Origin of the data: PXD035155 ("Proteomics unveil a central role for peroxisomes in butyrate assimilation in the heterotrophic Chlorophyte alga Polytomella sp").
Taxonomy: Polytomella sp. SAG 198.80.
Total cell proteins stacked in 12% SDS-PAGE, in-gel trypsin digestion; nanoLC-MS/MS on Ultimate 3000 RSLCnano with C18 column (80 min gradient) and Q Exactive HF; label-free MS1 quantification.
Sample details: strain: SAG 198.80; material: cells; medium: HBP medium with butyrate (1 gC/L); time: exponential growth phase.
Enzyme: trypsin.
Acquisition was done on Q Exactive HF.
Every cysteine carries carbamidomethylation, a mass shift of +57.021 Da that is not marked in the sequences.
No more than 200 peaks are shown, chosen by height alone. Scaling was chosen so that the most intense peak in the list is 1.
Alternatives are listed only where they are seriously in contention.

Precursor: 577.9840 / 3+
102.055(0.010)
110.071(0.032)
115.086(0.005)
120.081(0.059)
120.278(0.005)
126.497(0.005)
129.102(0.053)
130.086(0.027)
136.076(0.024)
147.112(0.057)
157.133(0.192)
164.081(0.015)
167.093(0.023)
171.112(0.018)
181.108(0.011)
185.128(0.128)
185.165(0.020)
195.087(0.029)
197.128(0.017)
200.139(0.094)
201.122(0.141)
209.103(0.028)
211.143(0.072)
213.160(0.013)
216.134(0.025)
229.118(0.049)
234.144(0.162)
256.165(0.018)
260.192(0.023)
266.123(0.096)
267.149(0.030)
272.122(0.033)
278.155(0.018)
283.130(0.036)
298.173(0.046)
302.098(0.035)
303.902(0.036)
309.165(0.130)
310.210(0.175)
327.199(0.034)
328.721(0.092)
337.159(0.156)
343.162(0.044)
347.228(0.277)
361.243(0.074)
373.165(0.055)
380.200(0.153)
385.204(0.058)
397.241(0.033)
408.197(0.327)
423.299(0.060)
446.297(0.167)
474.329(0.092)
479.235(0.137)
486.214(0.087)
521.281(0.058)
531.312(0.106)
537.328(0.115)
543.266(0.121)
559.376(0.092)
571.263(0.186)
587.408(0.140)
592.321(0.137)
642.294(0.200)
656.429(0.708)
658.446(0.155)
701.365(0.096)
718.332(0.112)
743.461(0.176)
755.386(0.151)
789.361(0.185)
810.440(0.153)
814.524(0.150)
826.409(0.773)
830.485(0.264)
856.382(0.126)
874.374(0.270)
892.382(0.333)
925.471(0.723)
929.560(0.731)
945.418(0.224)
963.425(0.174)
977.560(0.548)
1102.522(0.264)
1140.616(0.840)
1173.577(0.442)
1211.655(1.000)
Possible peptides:
  LAAAGHAYFSSPLVLSK - secure, 99%
Mods: none
Theoretical neutral mass: 1730.9356 Da
Share of listed intensity explained: 49%
Cleavages seen: 14 of 16
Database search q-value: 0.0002
From protein: Malate dehydrogenase (PPAR00522_LOCUS4260, A0A6U0UL10)
Location: 290-306
What each peak is:
| m/z | ion |
|---|---|
| 110.071 | imm(H) |
| 120.081 | imm(F) |
| 129.102 | y1-H2O |
| 130.086 | y1-NH3 |
| 136.076 | imm(Y) |
| 147.112 | y1 |
| 157.133 | a2 |
| 167.093 | int GH-CO |
| 181.108 | int HA-CO |
| 185.128 | b2 |
| 185.165 | int LV-CO |
| 195.087 | int GH |
| 201.122 | int LS |
| 209.103 | int HA |
| 211.143 | int PL |
| 213.160 | int LV |
| 216.134 | y2-H2O |
| 234.144 | y2 |
| 256.165 | b3 |
| 266.123 | int AGH |
| 272.122 | int SSP |
| 298.173 | int SPL |
| 310.210 | int PLV |
| 327.199 | b4 |
| 328.721 | y6 2+ |
| 337.159 | int AAGH |
| 347.228 | y3 |
| 385.204 | int SSPL |
| 397.241 | int SPLV |
| 446.297 | y4 |
| 521.281 | b6 |
| 559.376 | y5 |
| 592.321 | b7 |
| 656.429 | y6 |
| 743.461 | y7 |
| 755.386 | b8 |
| 830.485 | y8 |
| 977.560 | y9 |
| 1140.616 | y10 |
| 1173.577 | b12 |
| 1211.655 | y11 |